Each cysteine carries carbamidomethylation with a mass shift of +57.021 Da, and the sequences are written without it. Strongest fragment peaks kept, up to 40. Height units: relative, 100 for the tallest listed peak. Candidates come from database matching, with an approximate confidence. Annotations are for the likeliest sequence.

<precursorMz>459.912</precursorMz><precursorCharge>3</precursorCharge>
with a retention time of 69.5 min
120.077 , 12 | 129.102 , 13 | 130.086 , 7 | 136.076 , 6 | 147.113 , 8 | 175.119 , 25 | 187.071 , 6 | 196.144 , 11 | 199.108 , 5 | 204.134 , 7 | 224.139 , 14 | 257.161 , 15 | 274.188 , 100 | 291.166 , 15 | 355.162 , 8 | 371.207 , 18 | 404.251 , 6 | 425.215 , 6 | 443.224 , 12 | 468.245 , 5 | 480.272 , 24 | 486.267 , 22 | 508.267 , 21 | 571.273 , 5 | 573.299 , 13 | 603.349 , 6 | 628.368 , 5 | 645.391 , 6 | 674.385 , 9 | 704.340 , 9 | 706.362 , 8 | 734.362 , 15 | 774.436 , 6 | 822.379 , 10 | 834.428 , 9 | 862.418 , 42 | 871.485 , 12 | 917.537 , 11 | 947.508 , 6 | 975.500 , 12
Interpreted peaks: y1 at 175.12, y2 at 274.19, y4 at 486.27, y5 at 573.30, y6 at 704.34, b5 at 603.35, b6 at 674.39, y2-NH3 at 257.16, y3-H2O at 371.21
Proposed peptide: KVLDFAMSPDVR
Confidence in the match: almost certain, 99%
Modified residues: none; Molecular formula: C61H100N16O18S; Backbone bonds with an ion: 6 of 11; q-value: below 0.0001; Observed mass: 1376.714 Da

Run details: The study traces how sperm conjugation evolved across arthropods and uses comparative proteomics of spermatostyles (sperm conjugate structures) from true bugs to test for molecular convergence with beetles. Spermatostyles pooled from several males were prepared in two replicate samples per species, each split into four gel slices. Conditions of this sample: organism: Cuerna striata; material: spermatostyles (pooled from several males); extract: SDS-PAGE gel slice, in-gel tryptic digest; fraction: gel slice 3. The peptides result from digestion with trypsin. The instrument in this experiment was Orbitrap Fusion Lumos.